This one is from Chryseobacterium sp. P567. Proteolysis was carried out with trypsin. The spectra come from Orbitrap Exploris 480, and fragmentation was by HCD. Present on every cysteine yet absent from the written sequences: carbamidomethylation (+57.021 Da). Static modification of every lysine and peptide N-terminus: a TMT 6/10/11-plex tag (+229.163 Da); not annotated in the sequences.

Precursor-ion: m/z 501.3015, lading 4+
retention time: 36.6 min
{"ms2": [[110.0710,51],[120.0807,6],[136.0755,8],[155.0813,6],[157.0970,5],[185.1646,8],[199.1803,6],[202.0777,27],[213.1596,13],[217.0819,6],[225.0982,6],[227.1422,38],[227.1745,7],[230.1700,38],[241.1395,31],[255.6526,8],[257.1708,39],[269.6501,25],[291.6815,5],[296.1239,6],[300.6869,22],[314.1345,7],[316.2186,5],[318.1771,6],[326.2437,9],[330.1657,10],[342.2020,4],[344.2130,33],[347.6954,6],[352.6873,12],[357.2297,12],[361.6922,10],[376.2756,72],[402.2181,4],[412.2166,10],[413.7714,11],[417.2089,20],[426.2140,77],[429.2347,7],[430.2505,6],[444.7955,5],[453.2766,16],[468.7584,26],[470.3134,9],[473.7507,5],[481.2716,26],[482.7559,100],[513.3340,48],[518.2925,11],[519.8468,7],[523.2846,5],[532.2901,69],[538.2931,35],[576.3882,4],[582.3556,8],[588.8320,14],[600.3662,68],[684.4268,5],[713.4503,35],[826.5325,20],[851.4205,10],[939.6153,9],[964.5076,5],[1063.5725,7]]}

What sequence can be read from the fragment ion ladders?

A neutral mass of 2001.177 Da follows from the precursor at m/z 501.3015 with charge 4+.

y ladder from the C-terminus, baseline water + proton = 19.018:
y1 376.2756: +357.2578 = K(+229.16)
y2 513.3340: +137.0584 = H
y3 600.3662: +87.0322 = S
y4 713.4503: +113.0841 = L/I
y5 826.5325: +113.0822 = L/I
y6 939.6153: +113.0828 = L/I
From the last y ion up to MH+: 1062.57 = residues left unassigned

The b-ion series, read from the N-terminus, with a start of 1.007 (one proton):
b1 344.2130: +343.2057 = N with the terminal +229.16
b2 481.2716: +137.0586 = H
b3 538.2931: +57.0215 = G
b 851.4205: +313.1274 = residues left unassigned
b 964.5076: +113.0871 = L/I
b 1063.5725: +99.0649 = V

So far the sequence reads NHG[313.1274 Da]LVLLLSHK, with masses in place of the unread parts. L stands for leucine or isoleucine, which have the same mass.

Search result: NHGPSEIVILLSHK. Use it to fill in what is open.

313.1274: PSE, 313.127 by calculation
Calculated mass 2001.178 Da; observed 2001.177 Da.

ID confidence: 99%
Interpreted peaks:
b7++	482.7559
b6++	426.2140
y1	376.2756
b8++	532.2901
y3	600.3662
imm(H)	110.0710
y2	513.3340
y2++	257.1708
tag ion	230.1700
b3	538.2931
y4	713.4503
b1	344.2130
b2++	241.1395
b2	481.2716
b3++	269.6501
y3++	300.6869
b6-H2O++	417.2089
y5	826.5325
a2	453.2766
b9++	588.8320
int. IV	213.1596
y4++	357.2297
b5-H2O++	352.6873
y5++	413.7714
b5++	361.6922
b6	851.4205
int. SEI	330.1657
y6++	470.3134
int. IVI	326.2437
y6	939.6153
int. IV-CO	185.1646
y3-H2O	582.3556
b8	1063.5725
int. IL	227.1745
int. PSE	314.1345
int. SEIV	429.2347
y7++	519.8468
int. SE	217.0819
int. SH	225.0982
int. PSE-H2O	296.1239
int. GP	155.0813
int. IL-CO	199.1803
b4++	318.1771
b7	964.5076
a1	316.2186
b7-H2O++	473.7507
y10++	684.4268
y3-H2O++	291.6815
b8-H2O++	523.2846
int. EIV	342.2020
y8++	576.3882